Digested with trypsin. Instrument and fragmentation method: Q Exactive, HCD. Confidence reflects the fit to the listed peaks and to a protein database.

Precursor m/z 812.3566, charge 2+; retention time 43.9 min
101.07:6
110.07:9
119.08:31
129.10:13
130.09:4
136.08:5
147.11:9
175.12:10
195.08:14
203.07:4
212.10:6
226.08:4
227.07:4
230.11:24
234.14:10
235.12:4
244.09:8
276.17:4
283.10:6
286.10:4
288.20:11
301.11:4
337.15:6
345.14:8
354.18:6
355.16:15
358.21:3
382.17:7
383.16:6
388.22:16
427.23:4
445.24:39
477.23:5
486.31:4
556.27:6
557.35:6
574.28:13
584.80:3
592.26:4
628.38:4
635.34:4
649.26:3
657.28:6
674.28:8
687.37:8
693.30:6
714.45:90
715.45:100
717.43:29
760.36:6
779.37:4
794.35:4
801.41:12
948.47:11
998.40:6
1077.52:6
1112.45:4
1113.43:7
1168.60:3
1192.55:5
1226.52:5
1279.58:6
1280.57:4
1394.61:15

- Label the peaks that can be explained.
  101.07 = imm Q; 129.10 = y1-H2O; 130.09 = y1-NH3; 147.11 = y1; 212.10 = b2-H2O; 230.11 = b2; 234.14 = y2; 345.14 = b3; 388.22 = y4; 427.23 = y5-H2O; 445.24 = y5; 556.27 = y6-H2O; 574.28 = y6; 687.37 = y7; 801.41 = y8; 948.47 = y9; 1077.52 = y10; 1192.55 = y11; 1279.58 = y12; 1394.61 = y13

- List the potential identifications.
  1. TQDSDEFNLEGPGSK (secure, 99%)